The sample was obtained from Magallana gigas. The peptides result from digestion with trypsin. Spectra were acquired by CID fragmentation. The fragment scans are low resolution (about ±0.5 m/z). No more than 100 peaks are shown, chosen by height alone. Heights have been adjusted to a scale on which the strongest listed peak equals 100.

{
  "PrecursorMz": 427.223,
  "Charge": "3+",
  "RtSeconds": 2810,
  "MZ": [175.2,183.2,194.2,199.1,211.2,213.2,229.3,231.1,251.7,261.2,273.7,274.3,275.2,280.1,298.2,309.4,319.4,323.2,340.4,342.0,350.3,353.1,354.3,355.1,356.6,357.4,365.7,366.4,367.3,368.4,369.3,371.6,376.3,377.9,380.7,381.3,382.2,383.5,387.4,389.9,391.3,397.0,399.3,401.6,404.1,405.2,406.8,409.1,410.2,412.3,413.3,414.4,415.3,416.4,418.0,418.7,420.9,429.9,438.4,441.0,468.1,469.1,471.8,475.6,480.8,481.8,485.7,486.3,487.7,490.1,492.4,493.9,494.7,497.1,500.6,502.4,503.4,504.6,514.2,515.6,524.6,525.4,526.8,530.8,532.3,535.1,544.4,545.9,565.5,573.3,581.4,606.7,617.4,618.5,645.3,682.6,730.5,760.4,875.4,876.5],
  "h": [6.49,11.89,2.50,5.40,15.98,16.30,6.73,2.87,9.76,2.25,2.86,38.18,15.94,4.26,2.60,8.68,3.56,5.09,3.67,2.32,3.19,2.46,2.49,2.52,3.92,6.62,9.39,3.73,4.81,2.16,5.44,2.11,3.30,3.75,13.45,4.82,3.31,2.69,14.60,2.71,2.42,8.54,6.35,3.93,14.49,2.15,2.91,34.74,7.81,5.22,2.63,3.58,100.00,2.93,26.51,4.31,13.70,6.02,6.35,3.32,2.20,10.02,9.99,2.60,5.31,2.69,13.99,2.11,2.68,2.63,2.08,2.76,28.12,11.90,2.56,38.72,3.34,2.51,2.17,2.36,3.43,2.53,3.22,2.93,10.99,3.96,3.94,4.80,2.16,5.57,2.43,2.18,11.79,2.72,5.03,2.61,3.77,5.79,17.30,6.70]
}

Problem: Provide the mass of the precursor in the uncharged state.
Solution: It comes to 1278.647 Da, via (m/z − 1.00728) × 3.

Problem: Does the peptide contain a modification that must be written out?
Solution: Modifications to report: none.

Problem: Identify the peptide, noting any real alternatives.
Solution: EYEKLDDLVR
Assignment confidence: 99%

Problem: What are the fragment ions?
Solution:
y1 175.2
y4²⁺ 251.7
y2 274.3
y5²⁺ 309.4
y6²⁺ 365.7
b6-H2O²⁺ 380.7
y3 387.4
b3-H2O 404.1
b3-H2O iso1 405.2
y7-H2O²⁺ 420.9
y8²⁺ or b8-H2O²⁺ 494.7
y4 502.4
y4 iso1 503.4
b4-H2O 532.3
y5 617.4
y5 iso1 618.5
y6 730.5
b7-H2O 875.4
b7-H2O iso1 876.5

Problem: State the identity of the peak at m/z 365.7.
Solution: At m/z 365.7 the ion is y6²⁺, which denotes the last 6 residues (LDDLVR), charge 2+.

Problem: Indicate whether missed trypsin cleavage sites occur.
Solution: Cleavage did not occur after K4; the total is 1.